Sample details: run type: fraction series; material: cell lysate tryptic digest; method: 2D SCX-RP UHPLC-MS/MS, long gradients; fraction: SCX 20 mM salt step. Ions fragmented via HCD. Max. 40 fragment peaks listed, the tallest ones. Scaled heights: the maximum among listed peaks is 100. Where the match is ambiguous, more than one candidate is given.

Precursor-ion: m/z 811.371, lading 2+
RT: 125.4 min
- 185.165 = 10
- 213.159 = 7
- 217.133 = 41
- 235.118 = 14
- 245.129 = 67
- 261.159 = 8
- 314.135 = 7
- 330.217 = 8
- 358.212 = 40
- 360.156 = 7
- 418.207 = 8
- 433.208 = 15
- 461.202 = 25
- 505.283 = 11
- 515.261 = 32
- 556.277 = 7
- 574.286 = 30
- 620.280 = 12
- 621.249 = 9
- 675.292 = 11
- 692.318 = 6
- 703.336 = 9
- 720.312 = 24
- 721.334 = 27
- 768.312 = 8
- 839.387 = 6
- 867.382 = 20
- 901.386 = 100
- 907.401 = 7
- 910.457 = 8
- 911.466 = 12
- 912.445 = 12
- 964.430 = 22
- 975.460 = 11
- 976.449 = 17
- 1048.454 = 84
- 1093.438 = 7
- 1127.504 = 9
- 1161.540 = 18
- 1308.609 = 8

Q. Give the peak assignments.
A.
- 418.207: y3
- 515.261: y4
- 675.292: y5
- 901.386: y7
- 1048.454: y8
- 1161.540: y9
- 1308.609: y10
- 703.336: y11^2
- 314.135: b3
- 461.202: b4
- 574.286: b5
- 556.277: b5-H2O
- 433.208: a4
- 217.133: internal-PF-CO
- 235.118: internal-PH
- 245.129: internal-PF
- 261.159: internal-FI
- 358.212: internal-PFI
- 360.156: internal-DPF
- 505.283: internal-PFIF
- 621.249: internal-PEC[Carbamidomethyl]PH
- 720.312: internal-PEC[Carbamidomethyl]PHV

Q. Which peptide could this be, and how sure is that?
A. TDPFIFPEC[Carbamidomethyl]PHVY
Confidence in the match: 99%
Lower-ranked matches: none

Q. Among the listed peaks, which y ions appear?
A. y3, y4, y5, y7, y8, y9, y10 and y11.